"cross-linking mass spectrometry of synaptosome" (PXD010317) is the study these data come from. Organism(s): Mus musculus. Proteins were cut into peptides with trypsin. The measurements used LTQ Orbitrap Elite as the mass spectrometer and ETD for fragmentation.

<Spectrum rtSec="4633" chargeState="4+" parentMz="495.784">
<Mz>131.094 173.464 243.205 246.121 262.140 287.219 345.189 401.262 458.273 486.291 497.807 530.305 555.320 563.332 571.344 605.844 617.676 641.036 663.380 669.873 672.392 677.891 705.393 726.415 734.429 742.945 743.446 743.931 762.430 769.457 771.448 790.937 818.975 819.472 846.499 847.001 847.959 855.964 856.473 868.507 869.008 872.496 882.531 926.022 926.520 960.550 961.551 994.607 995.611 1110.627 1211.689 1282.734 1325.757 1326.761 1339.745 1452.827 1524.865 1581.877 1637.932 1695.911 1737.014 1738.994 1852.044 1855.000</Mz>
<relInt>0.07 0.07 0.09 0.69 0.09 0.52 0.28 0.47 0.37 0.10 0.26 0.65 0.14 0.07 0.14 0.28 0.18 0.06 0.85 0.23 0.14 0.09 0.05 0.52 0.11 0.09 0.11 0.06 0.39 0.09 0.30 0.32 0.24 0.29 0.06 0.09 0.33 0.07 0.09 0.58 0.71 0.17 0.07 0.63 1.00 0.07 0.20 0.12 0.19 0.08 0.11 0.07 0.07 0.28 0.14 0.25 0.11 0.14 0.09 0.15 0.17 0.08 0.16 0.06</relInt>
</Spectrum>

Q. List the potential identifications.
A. LRNELQTDKPITPLVDK
Estimated confidence: firm
Alternatives: none found

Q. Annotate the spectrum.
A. [(262.140, "y2"), (571.344, "y5"), (672.392, "y6"), (882.531, "y8"), (131.094, "z1"), (246.121, "z2"), (345.189, "z3"), (458.273, "z4"), (769.457, "z7"), (994.607, "z9"), (497.807, "z9^2"), (605.844, "z11^2"), (669.873, "z12^2"), (726.415, "z13^2"), (790.937, "z14^2"), (847.959, "z15^2"), (287.219, "c2"), (401.262, "c3"), (530.305, "c4"), (771.448, "c6"), (872.496, "c7"), (1325.757, "c11"), (663.380, "c11^2"), (762.430, "c13^2"), (818.975, "c14^2"), (868.507, "c15^2"), (926.022, "c16^2"), (995.611, "z9+H"), (1211.689, "z11+H"), (1339.745, "z12+H"), (1452.827, "z13+H"), (1581.877, "z14+H"), (1695.911, "z15+H"), (819.472, "c14^2 iso1"), (869.008, "c15^2 iso1"), (926.520, "c16^2 iso1")]

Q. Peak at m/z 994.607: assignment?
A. Peak at m/z 994.607, assigned z9: the last 9 residues (KPITPLVDK), charge 1+.

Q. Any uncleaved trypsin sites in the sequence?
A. The sequence shows 1: after R2.

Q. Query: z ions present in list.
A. z1, z2, z3, z4, z7, z9, z11, z12, z13, z14 and z15.

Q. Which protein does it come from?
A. Damage-control phosphatase ARMT1 (Armt1, A6H630), residues 65 to 81.